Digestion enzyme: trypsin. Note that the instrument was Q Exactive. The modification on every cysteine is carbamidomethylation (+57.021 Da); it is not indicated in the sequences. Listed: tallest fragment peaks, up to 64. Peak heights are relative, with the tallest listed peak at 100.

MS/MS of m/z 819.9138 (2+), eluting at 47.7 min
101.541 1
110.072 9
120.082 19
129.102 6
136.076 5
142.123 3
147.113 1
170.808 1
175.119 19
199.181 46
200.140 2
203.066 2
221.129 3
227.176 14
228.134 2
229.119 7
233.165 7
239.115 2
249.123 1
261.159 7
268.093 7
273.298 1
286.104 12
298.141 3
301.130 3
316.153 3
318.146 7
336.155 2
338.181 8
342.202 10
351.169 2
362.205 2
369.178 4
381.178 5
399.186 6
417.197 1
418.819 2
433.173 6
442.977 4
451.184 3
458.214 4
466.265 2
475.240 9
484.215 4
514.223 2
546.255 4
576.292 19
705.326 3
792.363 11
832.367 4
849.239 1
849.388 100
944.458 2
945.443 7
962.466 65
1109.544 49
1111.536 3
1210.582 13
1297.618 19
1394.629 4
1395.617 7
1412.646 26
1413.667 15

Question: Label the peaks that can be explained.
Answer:
| m/z | ion |
|---|---|
| 110.072 | imm(H) |
| 120.082 | imm(F) |
| 136.076 | imm(Y) |
| 175.119 | y1 |
| 199.181 | a2 |
| 203.066 | internal DS |
| 221.129 | internal TF-28 |
| 227.176 | b2 |
| 229.119 | internal LD |
| 233.165 | internal FL-28 |
| 239.115 | internal TH |
| 249.123 | internal TF |
| 261.159 | internal FL |
| 298.141 | internal LDS-18 |
| 301.130 | internal HY |
| 316.153 | internal LDS |
| 318.146 | internal STF-18 |
| 336.155 | internal STF |
| 338.181 | y2 |
| 342.202 | b3 |
| 362.205 | internal TFL |
| 417.197 | internal LDST |
| 451.184 | internal DSTF |
| 458.214 | y3-17 |
| 475.240 | y3 |
| 576.292 | y4 |
| 705.326 | y5 |
| 792.363 | y6 |
| 832.367 | y7-17 |
| 849.388 | y7 |
| 944.458 | y8-18 |
| 945.443 | y8-17 |
| 962.466 | y8 |
| 1109.544 | y9 |
| 1210.582 | y10 |
| 1297.618 | y11 |
| 1394.629 | y12-18 |
| 1395.617 | y12-17 |
| 1412.646 | y12 |

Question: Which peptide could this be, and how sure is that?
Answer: ILDSTFLGSETHYR [0.99]

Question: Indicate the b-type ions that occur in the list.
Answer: b2 and b3.